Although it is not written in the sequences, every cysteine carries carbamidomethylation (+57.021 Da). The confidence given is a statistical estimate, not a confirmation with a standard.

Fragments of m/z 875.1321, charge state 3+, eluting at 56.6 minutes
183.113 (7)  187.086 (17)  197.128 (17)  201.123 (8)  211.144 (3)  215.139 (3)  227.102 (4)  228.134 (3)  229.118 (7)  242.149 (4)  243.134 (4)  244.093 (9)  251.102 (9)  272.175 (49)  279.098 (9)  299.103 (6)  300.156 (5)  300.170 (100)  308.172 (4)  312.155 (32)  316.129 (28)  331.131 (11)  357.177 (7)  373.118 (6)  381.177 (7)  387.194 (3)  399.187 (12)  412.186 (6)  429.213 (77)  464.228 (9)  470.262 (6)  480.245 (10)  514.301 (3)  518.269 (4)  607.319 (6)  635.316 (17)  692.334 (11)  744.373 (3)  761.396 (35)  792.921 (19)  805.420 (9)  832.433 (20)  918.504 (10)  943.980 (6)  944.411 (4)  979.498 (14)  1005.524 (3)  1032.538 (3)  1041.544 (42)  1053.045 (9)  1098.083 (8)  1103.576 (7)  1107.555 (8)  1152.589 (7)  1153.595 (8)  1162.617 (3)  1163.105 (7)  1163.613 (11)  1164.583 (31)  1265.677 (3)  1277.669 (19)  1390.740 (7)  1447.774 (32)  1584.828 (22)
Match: IWEIPVDSVHGLLGQFAPAIGM[Oxidation]TR - strong
PTMs: oxidation on M22; Chemical formula: C120H187N31O33S; Monoisotopic mass: 2622.3628 Da; Cleavages seen: 12 of 23; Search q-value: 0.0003; Order not fixed by the main ion series: I1-W2, P5-V9, P18-R24
Fragment matches: b2 300.170, b3 429.213, a2 272.175, y20++ 1041.544, y7 761.396, y14 1447.774, int. PVD 312.155, y11 1164.583, int. WE 316.129, y15 1584.828, y8 832.433, y12 1277.669, y15++ 792.921, int. PV 197.128, int. PVDSVH 635.316, y9 979.498, int. PVDS 399.187, y21++ 1098.083, y22-H2O++ 1153.595, y10 1107.555, y13 1390.740, int. EI 243.134, int. AIG 242.149, int. HGL 308.172, y7-NH3 744.373, y22++ 1162.617, int. EI-CO 215.139, y20-H2O++ 1032.538, int. IP 211.144

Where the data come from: Enzyme used for proteolysis: trypsin. The measurements used Q Exactive as the mass spectrometer and HCD for fragmentation.